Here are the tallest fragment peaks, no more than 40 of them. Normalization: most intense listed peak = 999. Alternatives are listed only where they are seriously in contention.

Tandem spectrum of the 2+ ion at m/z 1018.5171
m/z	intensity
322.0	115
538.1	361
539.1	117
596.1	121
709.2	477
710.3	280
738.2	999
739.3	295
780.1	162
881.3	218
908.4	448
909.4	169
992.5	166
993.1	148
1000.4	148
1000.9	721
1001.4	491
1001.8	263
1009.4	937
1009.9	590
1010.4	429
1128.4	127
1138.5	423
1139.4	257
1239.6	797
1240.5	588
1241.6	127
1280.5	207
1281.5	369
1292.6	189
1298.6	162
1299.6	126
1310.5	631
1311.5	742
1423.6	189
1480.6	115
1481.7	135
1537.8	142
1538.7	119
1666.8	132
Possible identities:
#1 QEIQNLATETGISISEFR	0.99
Theoretical neutral mass: 2035.0222 Da
Mass error: -1.3 ppm
Bonds covered: 9 of 17
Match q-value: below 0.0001
Neutral mass: 2035.020 Da
Residues the ladder does not order: Q1-Q4, E9-T10, G11-I12, S13-I14, S15-E16, F17-R18
Annotated peaks: 322.0 (y2), 538.1 (y4), 738.2 (y6), 908.4 (y8), 1138.5 (y10), 1239.6 (y11), 1310.5 (y12), 1423.6 (y13), 1537.8 (y14), 1128.4 (b10), 1298.6 (b12), 992.5 (y9-NH3), 1292.6 (y12-H2O), 596.1 (b5-NH3), 709.2 (b6-NH3), 881.3 (b8-NH3), 1280.5 (b12-H2O), 1281.5 (b12-NH3), 1480.6 (b14-H2O), 1481.7 (b14-NH3), 539.1 (y4 isotope), 710.3 (b6-NH3 isotope), 739.3 (y6 isotope), 909.4 (y8 isotope), 1139.4 (y10 isotope), 1240.5 (y11 isotope), 1299.6 (b12 isotope), 1538.7 (y14 isotope)

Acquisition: The sample originates from Rhizobium cf. leguminosarum. Conditions of this sample: material: whole cell lysate; treatment: sulfoquinovose. Digestion of the proteins employed trypsin. Spectra were acquired by CID fragmentation; the instrument was LTQ Orbitrap Elite. Fragment tolerance: 0.5 m/z.